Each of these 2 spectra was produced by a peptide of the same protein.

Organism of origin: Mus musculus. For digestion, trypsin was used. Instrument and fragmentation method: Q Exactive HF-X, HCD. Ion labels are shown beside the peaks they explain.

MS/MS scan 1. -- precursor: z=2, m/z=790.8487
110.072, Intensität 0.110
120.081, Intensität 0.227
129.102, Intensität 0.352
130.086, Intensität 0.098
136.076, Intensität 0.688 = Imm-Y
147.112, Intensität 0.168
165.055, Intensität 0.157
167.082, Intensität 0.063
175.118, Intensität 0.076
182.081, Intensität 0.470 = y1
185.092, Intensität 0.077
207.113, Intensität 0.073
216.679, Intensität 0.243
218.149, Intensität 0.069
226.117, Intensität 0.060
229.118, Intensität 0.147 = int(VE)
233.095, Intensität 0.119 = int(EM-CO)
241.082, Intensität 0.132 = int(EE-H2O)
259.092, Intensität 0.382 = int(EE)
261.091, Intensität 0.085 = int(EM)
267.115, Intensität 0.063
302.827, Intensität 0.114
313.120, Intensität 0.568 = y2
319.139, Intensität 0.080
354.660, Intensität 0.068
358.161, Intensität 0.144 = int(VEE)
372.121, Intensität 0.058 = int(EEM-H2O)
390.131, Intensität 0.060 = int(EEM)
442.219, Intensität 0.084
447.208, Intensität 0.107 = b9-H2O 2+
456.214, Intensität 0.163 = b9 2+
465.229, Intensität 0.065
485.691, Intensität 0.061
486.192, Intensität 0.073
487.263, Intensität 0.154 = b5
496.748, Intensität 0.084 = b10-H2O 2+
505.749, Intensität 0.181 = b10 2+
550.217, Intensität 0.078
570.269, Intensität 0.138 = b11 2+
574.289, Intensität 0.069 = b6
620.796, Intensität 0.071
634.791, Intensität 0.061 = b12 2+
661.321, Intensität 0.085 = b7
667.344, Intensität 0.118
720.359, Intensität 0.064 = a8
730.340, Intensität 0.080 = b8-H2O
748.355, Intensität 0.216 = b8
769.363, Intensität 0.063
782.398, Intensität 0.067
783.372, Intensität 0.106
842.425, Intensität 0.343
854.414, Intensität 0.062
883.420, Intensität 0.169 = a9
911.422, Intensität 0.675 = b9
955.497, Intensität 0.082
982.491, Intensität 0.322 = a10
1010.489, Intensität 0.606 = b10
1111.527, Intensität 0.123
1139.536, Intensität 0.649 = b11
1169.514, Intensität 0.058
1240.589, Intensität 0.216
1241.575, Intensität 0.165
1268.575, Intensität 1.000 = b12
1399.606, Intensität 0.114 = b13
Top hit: SRSGVSSSYVEEMY, 99%

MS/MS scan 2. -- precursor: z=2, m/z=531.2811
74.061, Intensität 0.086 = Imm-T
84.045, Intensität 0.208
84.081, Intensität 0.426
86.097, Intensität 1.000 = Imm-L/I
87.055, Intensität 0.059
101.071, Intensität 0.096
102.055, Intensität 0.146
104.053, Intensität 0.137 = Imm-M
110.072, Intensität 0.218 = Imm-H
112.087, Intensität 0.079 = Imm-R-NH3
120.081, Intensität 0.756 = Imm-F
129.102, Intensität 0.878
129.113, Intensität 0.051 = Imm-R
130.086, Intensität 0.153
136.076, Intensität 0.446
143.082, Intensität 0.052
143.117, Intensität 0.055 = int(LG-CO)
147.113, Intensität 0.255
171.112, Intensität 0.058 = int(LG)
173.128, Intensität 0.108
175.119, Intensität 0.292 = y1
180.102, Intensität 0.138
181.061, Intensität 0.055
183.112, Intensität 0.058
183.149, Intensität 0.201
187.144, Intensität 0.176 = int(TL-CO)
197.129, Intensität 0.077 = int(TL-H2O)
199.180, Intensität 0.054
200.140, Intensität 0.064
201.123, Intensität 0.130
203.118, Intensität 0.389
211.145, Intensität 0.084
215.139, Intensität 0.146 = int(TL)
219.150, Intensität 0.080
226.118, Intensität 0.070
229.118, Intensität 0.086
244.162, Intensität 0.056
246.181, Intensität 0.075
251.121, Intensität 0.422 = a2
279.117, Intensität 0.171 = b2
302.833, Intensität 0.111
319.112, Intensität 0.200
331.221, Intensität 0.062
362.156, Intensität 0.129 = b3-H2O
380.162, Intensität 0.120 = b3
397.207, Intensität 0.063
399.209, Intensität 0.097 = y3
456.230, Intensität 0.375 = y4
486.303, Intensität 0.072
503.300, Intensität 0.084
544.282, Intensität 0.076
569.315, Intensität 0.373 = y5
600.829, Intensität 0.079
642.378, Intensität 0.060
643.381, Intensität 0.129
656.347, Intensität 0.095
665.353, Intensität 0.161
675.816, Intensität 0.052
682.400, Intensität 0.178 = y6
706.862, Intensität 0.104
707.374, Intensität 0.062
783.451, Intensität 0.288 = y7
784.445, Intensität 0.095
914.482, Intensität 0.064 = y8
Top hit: FMTLLGHSR, 99%

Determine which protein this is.
2-oxoglutarate dehydrogenase-like, mitochondrial (Ogdhl, E9Q7L0).

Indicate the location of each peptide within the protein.
SRSGVSSSYVEEMY (43-56), FMTLLGHSR (978-986).

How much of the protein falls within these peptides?
The peptides cover 23 of the 1029 residues, i.e. 2%.